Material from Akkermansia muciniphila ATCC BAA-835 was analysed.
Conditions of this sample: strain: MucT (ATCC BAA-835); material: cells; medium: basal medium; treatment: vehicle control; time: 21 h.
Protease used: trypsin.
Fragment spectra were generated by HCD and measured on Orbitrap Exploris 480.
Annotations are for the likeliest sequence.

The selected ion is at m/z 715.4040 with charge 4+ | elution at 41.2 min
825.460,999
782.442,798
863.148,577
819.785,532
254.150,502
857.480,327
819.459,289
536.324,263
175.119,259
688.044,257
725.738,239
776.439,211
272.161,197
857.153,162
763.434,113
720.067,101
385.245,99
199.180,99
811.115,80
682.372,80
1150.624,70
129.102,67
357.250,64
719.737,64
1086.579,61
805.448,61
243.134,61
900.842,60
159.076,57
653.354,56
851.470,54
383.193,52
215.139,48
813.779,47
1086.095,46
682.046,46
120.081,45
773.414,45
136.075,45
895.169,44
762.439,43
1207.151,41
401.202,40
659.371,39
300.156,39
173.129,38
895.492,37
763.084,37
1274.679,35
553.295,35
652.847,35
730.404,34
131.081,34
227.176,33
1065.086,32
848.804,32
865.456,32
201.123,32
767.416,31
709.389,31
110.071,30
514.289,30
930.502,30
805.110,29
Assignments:
* 175.119 = y1 +R
* 536.324 = y9^2
* 688.044 = y17^3
* 725.738 = y18^3 +I
* 763.434 = y19^3 +L
* 782.442 = y20^3 +G
* 825.460 = y21^3 +E
* 863.148 = y22^3 +I
* 900.842 = y23^3 +I
* 159.076 = b2 +AS
* 272.161 = b3 +I
* 385.245 = b4 +I
* 514.289 = b5 +E
* 895.492 = b24^3
* 254.150 = b3-H2O
* 553.295 = b6-H2O
* 131.081 = a2
* 357.250 = a4
* 173.129 = internal SI-CO
* 199.180 = internal II-CO
* 201.123 = internal SI
* 215.139 = internal IE-CO
* 227.176 = internal II
* 243.134 = internal IE
* 300.156 = internal IEG
* 136.075 = immonium Y
Leading candidate: ASIIEGLISQEYIVRDGRELLATRR (90%)
PTMs: none; Molecular formula: C124H212N38O39; Monoisotopic mass: 2857.5774 Da; Bonds covered: 9 of 24; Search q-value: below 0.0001; From protein: DNA topoisomerase (Amuc_0898, B2UQJ6); Taxon: Akkermansia muciniphila; Measured neutral mass: 2857.587 Da; Residues whose order the peaks leave open: A1-S2, S9-D16, G17-R24